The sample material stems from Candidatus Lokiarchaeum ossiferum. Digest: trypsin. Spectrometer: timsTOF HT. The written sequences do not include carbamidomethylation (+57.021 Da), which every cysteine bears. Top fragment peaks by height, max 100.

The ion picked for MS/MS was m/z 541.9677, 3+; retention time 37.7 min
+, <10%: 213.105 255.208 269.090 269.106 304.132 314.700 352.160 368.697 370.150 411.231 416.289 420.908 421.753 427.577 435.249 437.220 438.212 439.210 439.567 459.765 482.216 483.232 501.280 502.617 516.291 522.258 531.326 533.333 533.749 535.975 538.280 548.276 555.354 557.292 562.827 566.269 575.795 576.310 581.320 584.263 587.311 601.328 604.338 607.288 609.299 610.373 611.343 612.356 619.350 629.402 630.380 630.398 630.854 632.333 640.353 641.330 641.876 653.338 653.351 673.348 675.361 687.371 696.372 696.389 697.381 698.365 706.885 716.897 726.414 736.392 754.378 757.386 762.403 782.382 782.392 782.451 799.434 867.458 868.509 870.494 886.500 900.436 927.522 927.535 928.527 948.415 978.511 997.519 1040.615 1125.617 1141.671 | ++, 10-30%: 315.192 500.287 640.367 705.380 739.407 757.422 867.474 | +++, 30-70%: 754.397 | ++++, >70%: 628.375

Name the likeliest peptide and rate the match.
TIMHTIGLEPDRLK
Probability: 0.99

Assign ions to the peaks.
269.11 int MH; 368.70 b7-H2O++; 483.23 b4; 531.33 y4; 535.98 prec-H2O+++; 538.28 b10-H2O++; 562.83 y10-NH3++; 566.27 b5-H2O; 610.37 y5-H2O; 611.34 y5-NH3; 628.38 y5; 630.85 y11-H2O++; 696.37 y12-H2O++; 697.38 b6; 705.38 y12++; 736.39 b7-H2O; 739.41 b13++; 754.40 b7; 757.42 y6; 867.47 b8; 870.49 y7; 927.52 y8; 978.51 b9-H2O; 1040.62 y9; 1141.67 y10

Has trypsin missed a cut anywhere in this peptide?
1 skipped, after R12.

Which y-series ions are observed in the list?
y4, y5, y6, y7, y8, y9, y10 and y12.

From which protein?
F420-non-reducing hydrogenase iron-sulfur subunit D domain-containing protein (NEF87_004619, A0ABY6I0I7), residues 16 to 29.